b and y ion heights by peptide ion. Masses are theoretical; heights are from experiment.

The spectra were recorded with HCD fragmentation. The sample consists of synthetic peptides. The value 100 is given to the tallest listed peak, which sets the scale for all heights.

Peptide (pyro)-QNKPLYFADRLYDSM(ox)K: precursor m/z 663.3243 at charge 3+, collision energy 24
<pre>
147.113   12 y1
226.119   6 b4 2+
294.148   2 y2
354.177   12 b3
381.180   36 y3
451.230   3 b4
464.731   12 y7 2+
496.207   2 y4
557.763   5 y9 2+
564.314   6 b5
608.809   4 b10 2+
631.298   14 y10 2+
659.271   2 y5
665.351   2 b11 2+
712.829   15 y11 2+
727.377   7 b6
746.883   2 b12 2+
769.371   8 y12 2+
804.396   45 b13 2+
817.898   100 y13 2+
847.912   4 b14 2+
921.430   11 b15 2+
1060.510   3 b9
</pre>

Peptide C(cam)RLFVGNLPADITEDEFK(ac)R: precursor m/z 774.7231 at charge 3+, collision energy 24
<pre>
175.119   12 y1
317.139   3 b2
424.216   15 b7 2+
480.758   23 b8 2+
483.730   4 y7 2+
492.293   5 y3
621.336   15 y4
622.316   19 b11 2+
676.360   13 b5
678.858   4 b12 2+
681.830   76 y11 2+
729.382   10 b13 2+
733.381   10 b6
736.362   28 y5
738.372   9 y12 2+
847.424   54 b7
865.405   34 y6
960.508   100 b8
966.453   74 y7
1074.525   5 b18 2+
1079.537   10 y8
1128.598   5 b10
1194.564   19 y9
1243.625   12 b11
1265.601   14 y10
1362.654   47 y11
</pre>

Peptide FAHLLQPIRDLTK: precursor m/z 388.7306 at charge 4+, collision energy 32
<pre>
147.113   58 y1
219.113   2 b2
248.160   21 y2
281.508   5 y7 3+
291.674   3 b5 2+
316.690   3 y5 2+
356.172   100 b3
361.245   13 y3
373.232   9 y6 2+
404.229   3 b7 2+
421.758   72 y7 2+
445.270   8 y11 3+
469.256   51 b4
476.271   3 y4
485.788   2 y8 2+
542.330   3 y9 2+
582.340   24 b5
598.872   7 y10 2+
632.373   13 y5
710.398   3 b6
745.457   15 y6
807.451   4 b7
842.509   28 y7
920.535   3 b8
970.568   3 y8
</pre>

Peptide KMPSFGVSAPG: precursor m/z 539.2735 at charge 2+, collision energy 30
<pre>
173.092   100 y2
244.129   5 y3
260.143   2 b2
444.228   2 b4
591.296   1 b5
648.317   2 b6
747.386   5 b7
818.404   1 y9
834.418   4 b8
905.455   30 b9
</pre>

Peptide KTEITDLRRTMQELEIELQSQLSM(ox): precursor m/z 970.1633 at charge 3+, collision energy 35
<pre>
166.053   58 y1
230.150   1 b2
253.085   100 y2
366.169   21 y3
494.228   3 y4
581.260   3 y5
688.351   7 b6
801.917   5 b13 2+
858.459   3 b14 2+
922.980   19 b15 2+
957.536   1 b8
979.522   9 b16 2+
1044.044   39 b17 2+
1100.586   22 b18 2+
1164.615   22 b19 2+
1208.131   9 b20 2+
1272.160   21 b21 2+
1328.702   7 b22 2+
</pre>

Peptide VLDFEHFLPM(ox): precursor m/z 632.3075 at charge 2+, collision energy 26
<pre>
166.053   4 y1
213.160   9 b2
263.106   100 y2
328.187   3 b3
376.190   2 y3
549.785   1 b9 2+
741.357   2 b6
789.360   8 y6
888.425   11 b7
936.428   3 y7
1001.509   46 b8
1051.455   14 y8
1164.539   2 y9
</pre>

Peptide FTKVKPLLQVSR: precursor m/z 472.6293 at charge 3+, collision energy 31
<pre>
175.119   9 y1
249.123   32 b2
262.151   22 y2
301.685   7 y5 2+
351.221   6 b6 2+
361.219   52 y3
377.218   9 b3
406.753   34 y7 2+
407.763   8 b7 2+
464.305   8 b8 2+
470.801   50 y8 2+
476.287   18 b4
489.278   100 y4
520.335   25 y9 2+
584.382   98 y10 2+
602.362   59 y5
604.382   6 b5
634.906   54 y11 2+
715.446   12 y6
812.499   91 y7
814.519   10 b7
940.594   11 y8
1039.662   8 y9
</pre>

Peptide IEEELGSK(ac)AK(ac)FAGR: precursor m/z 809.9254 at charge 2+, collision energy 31
<pre>
175.119   3 y1
232.140   13 y2
243.134   34 b2
303.178   13 y3
372.177   19 b3
431.251   2 y7 2+
450.246   22 y4
501.219   17 b4
503.277   1 y9 2+
559.819   4 y10 2+
614.303   2 b5
620.352   18 y5
671.325   1 b6
691.389   29 y6
861.494   16 y7
948.526   25 y8
1005.548   100 y9
1118.632   32 y10
1247.674   13 y11
1376.717   15 y12
1505.759   2 y13
</pre>